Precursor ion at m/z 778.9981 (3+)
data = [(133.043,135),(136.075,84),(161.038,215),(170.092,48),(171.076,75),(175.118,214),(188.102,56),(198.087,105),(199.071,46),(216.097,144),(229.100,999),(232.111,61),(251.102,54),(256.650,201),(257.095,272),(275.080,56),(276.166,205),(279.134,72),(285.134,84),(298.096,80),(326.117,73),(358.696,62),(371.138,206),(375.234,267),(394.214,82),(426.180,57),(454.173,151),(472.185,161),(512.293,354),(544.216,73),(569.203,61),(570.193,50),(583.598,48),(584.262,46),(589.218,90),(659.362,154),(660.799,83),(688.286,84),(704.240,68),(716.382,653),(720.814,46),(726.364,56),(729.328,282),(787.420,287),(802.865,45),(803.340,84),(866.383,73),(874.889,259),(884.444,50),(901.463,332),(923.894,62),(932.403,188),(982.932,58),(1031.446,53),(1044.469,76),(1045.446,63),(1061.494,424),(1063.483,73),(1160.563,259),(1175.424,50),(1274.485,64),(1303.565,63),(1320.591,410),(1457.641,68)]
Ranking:
  C(+39.99)INTDGSFHC(+57.02)VC(+57.02)NAGFHVTR, 0.75
Neutral mass: 2333.972 Da
Marked peaks: 229.100 = a2, 716.382 = y6, 1061.494 = y9, 1320.591 = y11, 512.293 = y4, 901.463 = y8, 787.420 = y7, 729.328 = y12^2, 257.095 = b2, 375.234 = y3, 874.889 = y15^2, 1160.563 = y10, 175.118 = y1, 371.138 = b3, 276.166 = y2, 256.650 = y4^2, 932.403 = y16^2, 472.185 = b4, 659.362 = y5, 454.173 = b4-H2O, 216.097 = int. NT, 133.043 = Imm-C(cam), 198.087 = int. NT-H2O, 285.134 = int. FH, 660.799 = y11^2, 394.214 = y7^2, 298.096 = int. HC(+57.02), 1044.469 = y9-NH3, 866.383 = y15-NH3^2, 1457.641 = y12, 1274.485 = b11, 1303.565 = y11-NH3, 358.696 = y6^2, 923.894 = y16-NH3^2, 569.203 = b5-H2O, 982.932 = y17^2, 275.080 = int. C(+57.02)N, 188.102 = int. NT-CO, 884.444 = y8-NH3, 1175.424 = b10, 720.814 = y12-NH3^2, 802.865 = y13^2

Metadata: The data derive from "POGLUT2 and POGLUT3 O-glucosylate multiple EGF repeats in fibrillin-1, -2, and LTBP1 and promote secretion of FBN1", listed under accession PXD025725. Sampled organism(s): Homo sapiens. Recorded for this sample: strain: HEK293T; material: recombinant protein purified from conditioned medium; genotype: wild type; protein: FBN1 N-terminal fragment. For digestion, trypsin was used. Instrument: Q Exactive; fragmentation: HCD.